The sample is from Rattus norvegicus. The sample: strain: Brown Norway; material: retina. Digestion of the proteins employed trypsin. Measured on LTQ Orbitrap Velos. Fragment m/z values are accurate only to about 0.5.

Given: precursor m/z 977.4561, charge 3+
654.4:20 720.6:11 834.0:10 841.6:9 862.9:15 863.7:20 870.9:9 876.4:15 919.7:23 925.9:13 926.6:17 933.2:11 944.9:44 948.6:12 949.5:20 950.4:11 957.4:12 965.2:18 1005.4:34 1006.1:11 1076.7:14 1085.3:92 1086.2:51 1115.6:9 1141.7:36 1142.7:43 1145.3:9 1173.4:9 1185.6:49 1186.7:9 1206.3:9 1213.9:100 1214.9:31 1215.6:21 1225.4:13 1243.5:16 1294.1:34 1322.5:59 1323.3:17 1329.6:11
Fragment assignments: 1076.7 [y10+] | 654.4 [y12++] | 834.0 [y15++] | 948.6 [y17++] | 1005.4 [y18++] | 1085.3 [y19++] | 1141.7 [y20++] | 1185.6 [y21++] | 1213.9 [y22++] | 862.9 [y23+++] | 1322.5 [y24++]
Peptide: VGMGC(+57.02)GSIC(+57.02)ITQEVMAC(+57.02)GRPQGTAVYK 90%
Calculated mass: 2929.3377 Da
Precursor mass error: +3.0 ppm
Cleavages seen: 11 of 26
Protein match: Inosine-5'-monophosphate dehydrogenase 1 (Impdh1, D3ZLZ7)
Order not shown by the fragments: V1-M3, T11-Q12, E13-M15, A16-C17, G18-K27